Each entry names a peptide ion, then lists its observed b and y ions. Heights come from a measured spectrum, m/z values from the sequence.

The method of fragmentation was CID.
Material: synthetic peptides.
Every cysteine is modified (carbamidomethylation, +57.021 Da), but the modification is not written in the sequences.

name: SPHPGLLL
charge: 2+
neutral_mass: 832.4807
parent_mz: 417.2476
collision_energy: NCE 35
mz_array: [132.102, 185.092, 210.106, 245.186, 295.158, 322.151, 325.205, 351.700, 358.270, 373.732, 419.204, 476.225, 512.344, 589.309, 649.403, 702.393, 746.456]
intensity_array: [20, 1, 1, 21, 1, 10, 1, 43, 1, 2, 1, 1, 12, 39, 2, 100, 1]
ann: ["y1", "b2", "b4(2+)", "y2", "b6(2+)", "b3", "y6(2+)", "b7(2+)", "y3", "y7(2+)", "b4", "b5", "y5", "b6", "y6", "b7", "y7"]

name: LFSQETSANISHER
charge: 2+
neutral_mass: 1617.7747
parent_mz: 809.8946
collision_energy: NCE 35
mz_array: [261.160, 304.162, 348.192, 441.220, 457.228, 476.250, 507.752, 528.253, 572.273, 605.293, 636.302, 641.337, 658.318, 679.818, 706.341, 753.353, 755.379, 793.373, 826.417, 864.410, 913.449, 978.453, 1014.496, 1091.537, 1143.539, 1178.569, 1271.597, 1315.628, 1358.630, 1444.670]
intensity_array: [5, 7, 3, 19, 2, 3, 2, 79, 2, 8, 9, 20, 1, 100, 5, 23, 45, 14, 34, 5, 55, 7, 78, 21, 37, 4, 8, 9, 13, 11]
ann: ["b2", "y2", "b3", "y3", "y8(2+)", "b4", "y9(2+)", "y4", "y10(2+)", "b5", "y11(2+)", "y5", "b12(2+)", "y12(2+)", "b6", "y13(2+)", "y6", "b7", "y7", "b8", "y8", "b9", "y9", "b10", "y10", "b11", "y11", "b12", "y12", "b13"]

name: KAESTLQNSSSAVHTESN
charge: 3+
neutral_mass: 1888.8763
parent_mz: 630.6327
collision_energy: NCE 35
mz_array: [200.139, 220.093, 259.134, 294.125, 315.676, 329.182, 349.135, 379.706, 416.214, 422.693, 436.727, 450.183, 466.209, 480.243, 509.725, 517.262, 523.759, 567.275, 587.242, 602.794, 630.346, 630.776, 652.328, 686.310, 687.318, 720.857, 737.842, 757.348, 758.404, 771.381, 835.903, 844.380, 872.447, 879.419, 881.398, 931.412, 959.479, 1018.444, 1046.511, 1132.487, 1133.543, 1204.580, 1303.649]
intensity_array: [1, 9, 1, 1, 1, 2, 1, 5, 2, 3, 7, 5, 8, 34, 4, 4, 13, 14, 15, 24, 1, 1, 13, 24, 8, 18, 1, 12, 15, 6, 78, 22, 7, 100, 2, 13, 4, 5, 4, 3, 2, 1, 1]
ann: ["b2", "y2", "b5(2+)", "y5(2+)", "b6(2+)", "b3", "y3", "b7(2+)", "b4", "y8(2+)", "b8(2+)", "y4", "y9(2+)", "b9(2+)", "y10(2+)", "b5", "b10(2+)", "b11(2+)", "y5", "b12(2+)", "b6", "y12(2+)", "b13(2+)", "y6", "y13(2+)", "b14(2+)", "y14(2+)", "y7", "b7", "b15(2+)", "b16(2+)", "y8", "b8", "b17(2+)", "y17(2+)", "y9", "b9", "y10", "b10", "y11", "b11", "b12", "b13"]